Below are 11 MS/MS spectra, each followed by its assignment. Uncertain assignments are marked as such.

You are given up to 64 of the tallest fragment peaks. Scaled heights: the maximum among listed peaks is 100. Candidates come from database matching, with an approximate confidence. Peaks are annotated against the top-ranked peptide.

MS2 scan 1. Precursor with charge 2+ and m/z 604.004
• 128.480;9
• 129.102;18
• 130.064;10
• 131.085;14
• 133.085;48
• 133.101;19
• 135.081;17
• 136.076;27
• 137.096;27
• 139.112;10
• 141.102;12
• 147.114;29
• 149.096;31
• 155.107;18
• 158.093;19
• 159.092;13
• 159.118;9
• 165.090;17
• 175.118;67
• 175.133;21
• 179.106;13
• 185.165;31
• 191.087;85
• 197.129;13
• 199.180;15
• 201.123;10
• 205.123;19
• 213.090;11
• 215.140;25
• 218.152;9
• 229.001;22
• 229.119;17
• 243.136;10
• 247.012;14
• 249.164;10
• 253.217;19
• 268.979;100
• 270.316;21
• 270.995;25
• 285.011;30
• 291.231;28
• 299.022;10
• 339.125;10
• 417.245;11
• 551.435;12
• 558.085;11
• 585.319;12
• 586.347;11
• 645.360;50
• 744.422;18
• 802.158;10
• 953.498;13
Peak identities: none made
Possible sequences: not identified

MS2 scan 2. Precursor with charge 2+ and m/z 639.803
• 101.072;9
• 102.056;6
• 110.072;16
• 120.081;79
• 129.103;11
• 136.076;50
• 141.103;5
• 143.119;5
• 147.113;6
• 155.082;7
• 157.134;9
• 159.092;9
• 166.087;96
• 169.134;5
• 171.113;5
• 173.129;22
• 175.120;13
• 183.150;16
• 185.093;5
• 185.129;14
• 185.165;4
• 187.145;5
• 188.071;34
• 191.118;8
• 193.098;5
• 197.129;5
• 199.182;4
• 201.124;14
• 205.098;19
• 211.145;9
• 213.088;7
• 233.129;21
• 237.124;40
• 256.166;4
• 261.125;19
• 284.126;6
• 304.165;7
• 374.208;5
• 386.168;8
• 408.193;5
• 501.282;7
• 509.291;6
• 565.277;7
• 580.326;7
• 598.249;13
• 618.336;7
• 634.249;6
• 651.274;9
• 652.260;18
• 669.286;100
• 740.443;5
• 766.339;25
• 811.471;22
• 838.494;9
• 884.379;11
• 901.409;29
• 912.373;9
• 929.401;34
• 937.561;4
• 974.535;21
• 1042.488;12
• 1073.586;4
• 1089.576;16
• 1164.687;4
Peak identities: none made
Possible sequences: unassigned

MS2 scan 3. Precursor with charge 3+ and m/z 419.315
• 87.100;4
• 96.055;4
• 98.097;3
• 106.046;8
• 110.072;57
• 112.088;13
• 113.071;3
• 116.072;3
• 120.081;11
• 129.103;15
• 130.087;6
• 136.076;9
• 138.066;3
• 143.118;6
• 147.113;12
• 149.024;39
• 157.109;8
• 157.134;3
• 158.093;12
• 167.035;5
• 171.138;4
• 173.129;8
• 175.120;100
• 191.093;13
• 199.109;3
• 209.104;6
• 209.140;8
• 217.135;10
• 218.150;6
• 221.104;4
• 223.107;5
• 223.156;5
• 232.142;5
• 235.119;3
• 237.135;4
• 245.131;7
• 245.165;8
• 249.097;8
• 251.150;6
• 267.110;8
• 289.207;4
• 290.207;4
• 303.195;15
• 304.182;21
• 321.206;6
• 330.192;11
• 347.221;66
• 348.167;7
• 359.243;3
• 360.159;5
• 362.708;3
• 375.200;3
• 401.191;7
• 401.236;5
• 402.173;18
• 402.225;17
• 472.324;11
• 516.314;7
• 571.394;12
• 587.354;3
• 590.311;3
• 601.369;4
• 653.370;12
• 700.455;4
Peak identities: none made
Possible sequences: unknown

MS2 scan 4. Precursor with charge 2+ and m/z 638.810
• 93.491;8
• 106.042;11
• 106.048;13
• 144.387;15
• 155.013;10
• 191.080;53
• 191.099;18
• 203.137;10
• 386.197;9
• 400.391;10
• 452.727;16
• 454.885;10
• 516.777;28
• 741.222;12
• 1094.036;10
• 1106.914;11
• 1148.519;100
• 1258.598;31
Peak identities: none made
Possible sequences: unassigned

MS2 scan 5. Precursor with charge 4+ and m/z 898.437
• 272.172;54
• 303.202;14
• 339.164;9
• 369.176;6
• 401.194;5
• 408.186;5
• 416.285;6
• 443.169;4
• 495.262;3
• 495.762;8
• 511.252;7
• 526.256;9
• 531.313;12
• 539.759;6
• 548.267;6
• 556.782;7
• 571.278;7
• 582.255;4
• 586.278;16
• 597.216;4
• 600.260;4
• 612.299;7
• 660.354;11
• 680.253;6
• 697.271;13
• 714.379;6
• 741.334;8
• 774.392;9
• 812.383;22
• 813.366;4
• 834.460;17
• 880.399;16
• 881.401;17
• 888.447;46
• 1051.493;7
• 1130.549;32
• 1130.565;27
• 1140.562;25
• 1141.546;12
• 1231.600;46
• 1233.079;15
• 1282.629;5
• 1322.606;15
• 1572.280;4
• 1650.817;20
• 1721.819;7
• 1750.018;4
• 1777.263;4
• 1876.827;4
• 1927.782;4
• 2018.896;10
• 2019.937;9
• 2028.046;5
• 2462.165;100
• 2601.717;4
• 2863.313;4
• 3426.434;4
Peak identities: none made
Possible sequences: unassigned

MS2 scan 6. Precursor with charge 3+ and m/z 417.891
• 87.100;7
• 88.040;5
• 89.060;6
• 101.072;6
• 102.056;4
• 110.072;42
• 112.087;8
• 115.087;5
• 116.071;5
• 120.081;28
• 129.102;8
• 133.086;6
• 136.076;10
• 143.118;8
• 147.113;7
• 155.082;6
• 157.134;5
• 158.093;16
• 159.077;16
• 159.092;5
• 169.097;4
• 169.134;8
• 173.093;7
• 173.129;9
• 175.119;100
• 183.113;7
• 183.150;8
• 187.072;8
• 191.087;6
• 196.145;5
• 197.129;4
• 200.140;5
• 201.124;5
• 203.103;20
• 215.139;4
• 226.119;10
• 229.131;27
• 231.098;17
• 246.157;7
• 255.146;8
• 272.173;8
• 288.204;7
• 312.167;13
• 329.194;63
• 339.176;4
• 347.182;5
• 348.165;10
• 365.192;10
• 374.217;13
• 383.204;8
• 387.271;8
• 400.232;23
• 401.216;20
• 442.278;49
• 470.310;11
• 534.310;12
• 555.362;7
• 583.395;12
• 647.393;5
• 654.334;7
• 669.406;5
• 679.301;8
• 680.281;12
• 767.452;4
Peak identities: none made
Possible sequences: unidentified

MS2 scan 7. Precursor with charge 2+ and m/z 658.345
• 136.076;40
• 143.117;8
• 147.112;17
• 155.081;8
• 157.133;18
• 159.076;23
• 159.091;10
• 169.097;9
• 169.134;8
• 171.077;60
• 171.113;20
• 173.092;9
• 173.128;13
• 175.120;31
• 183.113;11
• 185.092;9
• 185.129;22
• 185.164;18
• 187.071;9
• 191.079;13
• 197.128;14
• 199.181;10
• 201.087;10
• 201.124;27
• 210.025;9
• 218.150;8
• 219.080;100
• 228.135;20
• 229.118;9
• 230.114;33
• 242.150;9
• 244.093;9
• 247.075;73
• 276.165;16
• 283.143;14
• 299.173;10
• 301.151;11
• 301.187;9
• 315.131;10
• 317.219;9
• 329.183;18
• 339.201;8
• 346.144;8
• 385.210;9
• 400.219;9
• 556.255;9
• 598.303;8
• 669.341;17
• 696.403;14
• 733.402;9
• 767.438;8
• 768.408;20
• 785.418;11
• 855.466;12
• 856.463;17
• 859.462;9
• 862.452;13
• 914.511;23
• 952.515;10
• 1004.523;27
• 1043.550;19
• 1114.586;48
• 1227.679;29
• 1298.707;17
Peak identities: none made
Possible sequences: unidentified

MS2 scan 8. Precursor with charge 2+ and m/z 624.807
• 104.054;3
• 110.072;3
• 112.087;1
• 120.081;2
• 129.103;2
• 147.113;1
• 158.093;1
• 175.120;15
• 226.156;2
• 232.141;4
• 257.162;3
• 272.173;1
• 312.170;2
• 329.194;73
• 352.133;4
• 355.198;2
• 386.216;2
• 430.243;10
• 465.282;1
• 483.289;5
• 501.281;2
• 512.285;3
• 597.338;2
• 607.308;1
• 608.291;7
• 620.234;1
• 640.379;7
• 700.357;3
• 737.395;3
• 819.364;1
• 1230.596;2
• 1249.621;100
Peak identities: none made
Possible sequences: unknown

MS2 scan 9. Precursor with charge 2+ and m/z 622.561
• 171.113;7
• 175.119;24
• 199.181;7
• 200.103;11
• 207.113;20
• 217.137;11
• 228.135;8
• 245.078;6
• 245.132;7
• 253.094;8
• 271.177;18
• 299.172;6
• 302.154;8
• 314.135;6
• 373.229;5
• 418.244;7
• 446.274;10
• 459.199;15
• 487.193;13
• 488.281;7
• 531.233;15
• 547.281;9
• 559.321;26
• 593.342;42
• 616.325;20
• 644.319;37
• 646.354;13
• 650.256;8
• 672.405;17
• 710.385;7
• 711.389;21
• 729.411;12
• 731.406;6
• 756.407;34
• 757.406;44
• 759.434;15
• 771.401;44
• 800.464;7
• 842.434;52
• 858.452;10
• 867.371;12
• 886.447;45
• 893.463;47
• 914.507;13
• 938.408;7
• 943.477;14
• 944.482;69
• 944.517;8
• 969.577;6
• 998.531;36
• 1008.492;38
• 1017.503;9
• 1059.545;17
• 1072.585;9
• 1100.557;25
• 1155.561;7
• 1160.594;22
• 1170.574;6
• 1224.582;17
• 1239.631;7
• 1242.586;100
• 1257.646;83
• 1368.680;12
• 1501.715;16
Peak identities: none made
Possible sequences: not identified

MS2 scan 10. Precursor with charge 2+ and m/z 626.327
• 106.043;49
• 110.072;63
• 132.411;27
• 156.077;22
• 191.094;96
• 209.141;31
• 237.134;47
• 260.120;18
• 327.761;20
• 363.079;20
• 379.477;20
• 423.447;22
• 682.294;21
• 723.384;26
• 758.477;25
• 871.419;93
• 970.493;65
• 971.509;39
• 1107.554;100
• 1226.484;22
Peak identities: none made
Possible sequences: no confident match

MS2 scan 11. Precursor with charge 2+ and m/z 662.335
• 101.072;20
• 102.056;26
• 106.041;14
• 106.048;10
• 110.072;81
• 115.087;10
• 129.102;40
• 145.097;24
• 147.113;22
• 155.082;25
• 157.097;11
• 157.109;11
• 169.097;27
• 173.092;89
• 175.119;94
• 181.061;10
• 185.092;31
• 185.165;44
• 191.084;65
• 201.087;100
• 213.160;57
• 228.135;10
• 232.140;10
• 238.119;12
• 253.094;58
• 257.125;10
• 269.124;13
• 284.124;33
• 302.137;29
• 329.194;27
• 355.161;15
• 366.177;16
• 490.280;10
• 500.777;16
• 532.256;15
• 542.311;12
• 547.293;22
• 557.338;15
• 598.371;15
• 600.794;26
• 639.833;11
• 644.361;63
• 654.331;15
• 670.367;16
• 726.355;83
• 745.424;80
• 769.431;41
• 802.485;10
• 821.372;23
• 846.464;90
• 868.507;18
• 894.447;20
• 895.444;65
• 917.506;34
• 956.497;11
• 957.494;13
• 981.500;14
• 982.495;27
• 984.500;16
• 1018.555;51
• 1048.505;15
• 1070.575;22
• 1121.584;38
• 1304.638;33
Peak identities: none made
Possible sequences: unassigned

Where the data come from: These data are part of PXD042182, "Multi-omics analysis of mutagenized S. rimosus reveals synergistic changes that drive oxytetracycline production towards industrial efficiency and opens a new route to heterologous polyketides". The sample analysed here came from Streptomyces rimosus subsp. rimosus. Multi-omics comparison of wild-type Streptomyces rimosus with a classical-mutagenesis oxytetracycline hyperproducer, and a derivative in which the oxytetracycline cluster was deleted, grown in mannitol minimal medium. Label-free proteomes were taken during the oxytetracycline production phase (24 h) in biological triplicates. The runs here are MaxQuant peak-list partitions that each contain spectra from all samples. Protease: trypsin. The mass spectrometer used for acquisition was Q Exactive HF. Peaks come from MaxQuant's processed lists, in which most multiply charged fragments are given as 1+.